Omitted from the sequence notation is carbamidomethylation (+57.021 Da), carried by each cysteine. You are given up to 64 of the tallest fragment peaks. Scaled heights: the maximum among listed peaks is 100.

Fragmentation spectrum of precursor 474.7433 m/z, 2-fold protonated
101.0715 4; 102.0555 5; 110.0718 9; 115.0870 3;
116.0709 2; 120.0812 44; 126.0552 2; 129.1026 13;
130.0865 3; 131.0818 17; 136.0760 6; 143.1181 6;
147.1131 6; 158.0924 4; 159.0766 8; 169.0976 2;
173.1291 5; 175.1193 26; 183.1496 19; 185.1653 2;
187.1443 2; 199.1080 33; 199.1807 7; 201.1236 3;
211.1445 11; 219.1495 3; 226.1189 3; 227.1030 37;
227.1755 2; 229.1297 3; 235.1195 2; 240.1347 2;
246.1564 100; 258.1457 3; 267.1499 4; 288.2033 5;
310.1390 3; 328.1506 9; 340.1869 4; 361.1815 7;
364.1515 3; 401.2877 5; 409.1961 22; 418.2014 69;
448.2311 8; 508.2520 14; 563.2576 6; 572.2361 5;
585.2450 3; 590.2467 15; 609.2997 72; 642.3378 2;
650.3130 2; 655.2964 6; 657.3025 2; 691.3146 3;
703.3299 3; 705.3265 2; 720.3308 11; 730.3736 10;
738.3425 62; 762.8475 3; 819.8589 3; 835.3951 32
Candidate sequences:
1. LPTEDFAR, probability 75%
What each peak is:
102.0555 → immonium E
120.0812 → immonium F
158.0924 → y(1)-NH3
175.1193 → y(1)
183.1496 → a(2)
199.1080 → int(PT)
211.1445 → b(2)
229.1297 → y(2)-NH3
246.1564 → y(2)
310.1390 → int(PTE-H2O)
328.1506 → int(PTE)
409.1961 → y(7)-H2O²⁺
418.2014 → y(7)²⁺
508.2520 → y(4)
590.2467 → int(PTEDF)
703.3299 → b(6)
720.3308 → y(6)-H2O
738.3425 → y(6)
835.3951 → y(7)

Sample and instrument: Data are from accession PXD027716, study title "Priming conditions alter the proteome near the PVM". The sample analysed here came from Mus musculus. Conditions of this sample: strain: T. gondii ME49 expressing GFP and luciferase; material: bone marrow-derived dendritic cells; treatment: Toxoplasma gondii infection; time: 2 h post-infection. The enzyme used for digestion was trypsin. Acquired on Q Exactive HF with HCD.